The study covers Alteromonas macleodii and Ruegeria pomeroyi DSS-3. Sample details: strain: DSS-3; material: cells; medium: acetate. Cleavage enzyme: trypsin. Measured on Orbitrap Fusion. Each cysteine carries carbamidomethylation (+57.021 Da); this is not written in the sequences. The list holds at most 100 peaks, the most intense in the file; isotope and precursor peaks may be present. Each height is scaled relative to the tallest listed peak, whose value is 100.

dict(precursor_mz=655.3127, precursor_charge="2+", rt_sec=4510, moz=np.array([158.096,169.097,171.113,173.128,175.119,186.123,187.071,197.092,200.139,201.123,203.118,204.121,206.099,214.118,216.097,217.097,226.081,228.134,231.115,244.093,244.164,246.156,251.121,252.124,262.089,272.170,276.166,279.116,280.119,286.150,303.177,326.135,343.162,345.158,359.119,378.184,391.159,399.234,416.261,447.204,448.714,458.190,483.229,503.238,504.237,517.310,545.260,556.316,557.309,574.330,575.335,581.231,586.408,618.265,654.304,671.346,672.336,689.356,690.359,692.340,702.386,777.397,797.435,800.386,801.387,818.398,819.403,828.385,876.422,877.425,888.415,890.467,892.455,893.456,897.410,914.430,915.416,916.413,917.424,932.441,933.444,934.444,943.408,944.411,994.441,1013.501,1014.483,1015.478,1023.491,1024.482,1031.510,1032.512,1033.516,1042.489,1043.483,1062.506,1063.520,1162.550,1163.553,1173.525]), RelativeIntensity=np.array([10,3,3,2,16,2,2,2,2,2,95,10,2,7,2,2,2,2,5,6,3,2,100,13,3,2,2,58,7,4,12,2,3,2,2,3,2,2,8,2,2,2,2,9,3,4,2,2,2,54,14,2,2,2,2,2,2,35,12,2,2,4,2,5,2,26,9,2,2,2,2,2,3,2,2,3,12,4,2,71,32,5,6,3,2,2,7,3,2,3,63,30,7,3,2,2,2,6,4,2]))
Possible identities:
1) FMVNEDGTLGAR: 99%
Modifications: none
Precursor mass error: -1.8 ppm
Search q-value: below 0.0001
From protein: 3-methylmercaptopropionyl-CoA dehydrogenase (SPO2915, Q5LPD3)
Peak assignments: 251.121 = a2 | 932.441 = y9 | 1031.510 = y10 | 279.116 = b2 | 574.330 = y6 | 689.356 = y7 | 933.444 = y9 M+1 | 1032.512 = y10 M+1 | 818.398 = y8 | 175.119 = y1 | 575.335 = y6 M+1 | 252.124 = a2 M+1 | 303.177 = y3 | 690.359 = y7 M+1 | 915.416 = y9-17 | 819.403 = y8 M+1 | 416.261 = y4 | 214.118 = int(VN) | 1014.483 = y10-17 | 1033.516 = y10 M+2 | 280.119 = b2 M+1 | 244.093 = int(NE) | 1162.550 = y11 | 231.115 = int(MV) | 800.386 = y8-18 | 934.444 = y9 M+2 | 916.413 = y9-17 M+1 | 517.310 = y5 | 1163.553 = y11 M+1 | 286.150 = y3-17 | 378.184 = b3 | 914.430 = y9-18 | 1015.478 = y10-17 M+1 | 343.162 = int(VNE) | 171.113 = int(LG) | 556.316 = y6-18 | 801.387 = y8-18 M+1 | 399.234 = y4-17 | 246.156 = y2 | 186.123 = int(VN-28) | 1013.501 = y10-18 | 672.336 = y7-17 | 226.081 = int(NE-18) | 216.097 = int(NE-28) | 557.309 = y6-17 | 458.190 = int(VNED) | 671.346 = y7-18 | 345.158 = int(MVN) | 359.119 = int(NED) | 917.424 = y9-17 M+2